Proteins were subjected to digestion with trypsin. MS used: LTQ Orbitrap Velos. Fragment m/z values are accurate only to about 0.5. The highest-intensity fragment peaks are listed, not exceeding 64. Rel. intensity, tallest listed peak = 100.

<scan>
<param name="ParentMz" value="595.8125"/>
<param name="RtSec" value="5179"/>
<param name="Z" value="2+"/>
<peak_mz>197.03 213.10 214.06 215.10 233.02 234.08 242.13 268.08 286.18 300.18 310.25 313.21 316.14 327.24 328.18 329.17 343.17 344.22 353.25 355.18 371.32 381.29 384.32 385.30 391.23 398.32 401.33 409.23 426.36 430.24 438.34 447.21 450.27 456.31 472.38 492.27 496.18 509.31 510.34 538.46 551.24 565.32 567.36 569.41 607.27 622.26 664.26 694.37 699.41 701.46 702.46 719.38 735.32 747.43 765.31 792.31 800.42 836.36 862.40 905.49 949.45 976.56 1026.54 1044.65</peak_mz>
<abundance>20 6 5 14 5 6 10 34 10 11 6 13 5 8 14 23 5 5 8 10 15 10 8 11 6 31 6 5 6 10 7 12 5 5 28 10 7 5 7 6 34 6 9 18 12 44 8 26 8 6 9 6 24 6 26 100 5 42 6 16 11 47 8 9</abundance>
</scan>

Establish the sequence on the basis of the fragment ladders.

Neutral mass 1189.610 Da (precursor m/z 595.8125, 2+).

y series (read from the C-terminus; start 19.018, water plus a proton):
y(n) 391.23: +372.21 = perhaps W + W
y(n) 551.24: +160.01 = C(+57.02)
y(n) 622.26: +71.02 = A
y(n) 735.32: +113.06 = L/I
y(n) 792.31: +56.99 = G
y(n) 905.49: +113.18 = L/I
y(n) 976.56: +71.07 = A
The whole peptide (MH+) lies 214.06 above the last y ion, matching a mass that would fit D + V, or L/I + T

b fragments, read from the N-terminus, starting with one proton (1.007):
b2 215.10: +214.09 = a mass that would fit D + V, or L/I + T
b3 286.18: +71.08 = A
b5 456.31: +170.13 = a mass that would fit A + V, or G + L/I
b6 569.41: +113.10 = L/I
b8 800.42: +231.01 = a mass that would fit A + C(+57.02)
b10 1044.65: +244.23 = a mass that would fit D + E, or F + P, or L/I + M, or M(+15.99) + P
Taking water and the last b ion from MH+ leaves 127.96 = K/Q

Result: [214.09]ALGLAC(cam)[244.23](K/Q), incomplete where a mass is shown. Read L as L or I.

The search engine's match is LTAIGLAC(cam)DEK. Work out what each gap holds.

- LT: calculated 214.132, observed 214.09
- DE: calculated 244.070, observed 244.23
The peptide's calculated mass is 1189.601 Da.

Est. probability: 99%
Matched peaks:
ion	m/z
b2	215.10
b3	286.18
a4	371.32
b4-H2O	381.29
y3	391.23
b5-H2O	438.34
b5	456.31
y4	551.24
b6	569.41
y5	622.26
y6	735.32
y7	792.31
b8	800.42
y8	905.49
y9	976.56
b10-H2O	1026.54
b10	1044.65